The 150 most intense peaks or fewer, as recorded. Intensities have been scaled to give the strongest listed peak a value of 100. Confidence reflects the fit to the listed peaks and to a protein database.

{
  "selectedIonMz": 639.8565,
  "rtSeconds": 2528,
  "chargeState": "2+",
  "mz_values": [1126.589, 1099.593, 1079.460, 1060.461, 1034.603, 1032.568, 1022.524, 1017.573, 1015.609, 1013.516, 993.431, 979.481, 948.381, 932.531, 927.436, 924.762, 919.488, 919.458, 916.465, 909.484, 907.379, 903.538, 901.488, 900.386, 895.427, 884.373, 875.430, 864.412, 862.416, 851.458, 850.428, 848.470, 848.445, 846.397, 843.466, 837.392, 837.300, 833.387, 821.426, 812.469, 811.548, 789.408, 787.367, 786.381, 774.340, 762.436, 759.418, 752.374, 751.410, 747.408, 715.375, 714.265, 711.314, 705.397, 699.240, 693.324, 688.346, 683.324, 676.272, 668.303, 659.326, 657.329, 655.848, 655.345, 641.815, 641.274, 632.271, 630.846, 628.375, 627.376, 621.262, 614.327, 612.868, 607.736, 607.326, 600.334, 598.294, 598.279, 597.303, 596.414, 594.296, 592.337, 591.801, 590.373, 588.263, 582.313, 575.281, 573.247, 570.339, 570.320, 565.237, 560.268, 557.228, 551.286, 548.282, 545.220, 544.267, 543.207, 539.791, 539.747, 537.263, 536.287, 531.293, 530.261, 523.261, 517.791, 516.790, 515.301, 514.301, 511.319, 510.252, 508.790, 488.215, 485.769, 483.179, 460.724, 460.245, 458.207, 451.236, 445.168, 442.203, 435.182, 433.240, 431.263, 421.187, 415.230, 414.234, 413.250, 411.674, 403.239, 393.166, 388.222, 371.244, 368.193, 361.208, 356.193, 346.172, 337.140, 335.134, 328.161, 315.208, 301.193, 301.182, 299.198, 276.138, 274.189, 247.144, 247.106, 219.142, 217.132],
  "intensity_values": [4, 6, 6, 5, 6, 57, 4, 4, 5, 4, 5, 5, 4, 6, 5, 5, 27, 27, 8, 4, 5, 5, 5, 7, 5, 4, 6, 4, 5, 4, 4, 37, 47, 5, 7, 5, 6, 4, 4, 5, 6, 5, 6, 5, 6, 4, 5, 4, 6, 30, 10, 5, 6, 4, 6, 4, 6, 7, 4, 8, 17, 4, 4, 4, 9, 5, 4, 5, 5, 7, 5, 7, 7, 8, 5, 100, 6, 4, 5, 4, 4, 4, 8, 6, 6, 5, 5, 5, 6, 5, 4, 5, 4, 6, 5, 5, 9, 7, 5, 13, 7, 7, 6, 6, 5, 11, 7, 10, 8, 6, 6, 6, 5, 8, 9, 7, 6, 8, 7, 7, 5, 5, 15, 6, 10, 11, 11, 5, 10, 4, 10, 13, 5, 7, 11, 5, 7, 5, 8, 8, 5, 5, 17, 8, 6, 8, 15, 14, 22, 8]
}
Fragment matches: b2 = 247.144, y3 = 301.182, int TFP = 346.172, b4-H2O = 413.250, b4 = 431.263, int LATF = 433.240, y9-H2O++ = 451.236, y9++ = 460.245, b5-H2O = 514.301, y10++ = 516.790, y6-H2O = 582.313, y6 = 600.334, p-H2O++ = 630.846, y7 = 747.408, y8 = 848.445, y9-H2O = 901.488, y9 = 919.488, y10 = 1032.568
Candidates, best first: {"FVLATFPTTPGK": "99%"}
Chemical formula: C62H95N13O16; Calculated monoisotopic mass: 1277.7020 Da; Matched intensity: 29%; Backbone bonds with an ion: 6 of 11; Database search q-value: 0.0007; From protein: Histidinol-phosphate aminotransferase 1 (hisC1, Q9A671); Taxon: Caulobacter vibrioides; Termini: one end was not made by the enzyme

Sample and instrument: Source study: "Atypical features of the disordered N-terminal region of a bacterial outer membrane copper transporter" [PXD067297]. Biological source: Caulobacter vibrioides NA1000. Enzyme used for proteolysis: trypsin. Acquired on timsTOF Pro.